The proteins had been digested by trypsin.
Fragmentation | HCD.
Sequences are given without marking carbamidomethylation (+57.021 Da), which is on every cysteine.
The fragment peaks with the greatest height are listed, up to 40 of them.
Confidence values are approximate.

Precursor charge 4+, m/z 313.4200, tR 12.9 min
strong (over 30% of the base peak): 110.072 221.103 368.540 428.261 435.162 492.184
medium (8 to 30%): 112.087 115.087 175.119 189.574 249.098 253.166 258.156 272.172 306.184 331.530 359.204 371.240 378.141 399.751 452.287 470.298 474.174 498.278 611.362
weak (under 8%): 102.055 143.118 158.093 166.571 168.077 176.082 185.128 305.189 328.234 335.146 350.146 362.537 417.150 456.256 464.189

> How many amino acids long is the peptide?
11 residues in total.

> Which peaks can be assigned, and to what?
102.055 a1; 110.072 H immonium; 112.087 R-NH3 immonium; 158.093 y1-NH3; 175.119 y1; 189.574 b3-H2O²⁺; 258.156 y4²⁺; 272.172 y2; 306.184 y5-NH3²⁺; 331.530 y9³⁺; 359.204 y3; 371.240 y6²⁺; 378.141 b3-H2O; 399.751 y7²⁺; 428.261 y8²⁺; 435.162 b4-H2O; 492.184 b5-H2O; 498.278 y4-NH3; 611.362 y5-NH3

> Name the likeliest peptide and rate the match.
EEHGGLIRSPR
Certainty: 0.99
Close rivals: -

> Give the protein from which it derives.
Splicing factor U2AF 65 kDa subunit (U2AF2, P26368), residues 71 to 81.

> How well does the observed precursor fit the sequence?
Calc. m/z 313.4205, error -1.5 ppm.

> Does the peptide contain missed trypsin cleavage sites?
Total missed: 1 (after R8).

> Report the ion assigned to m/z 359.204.
Ion: y3. m/z: 359.204. Corresponds to the last 3 residues (SPR), charge 1+.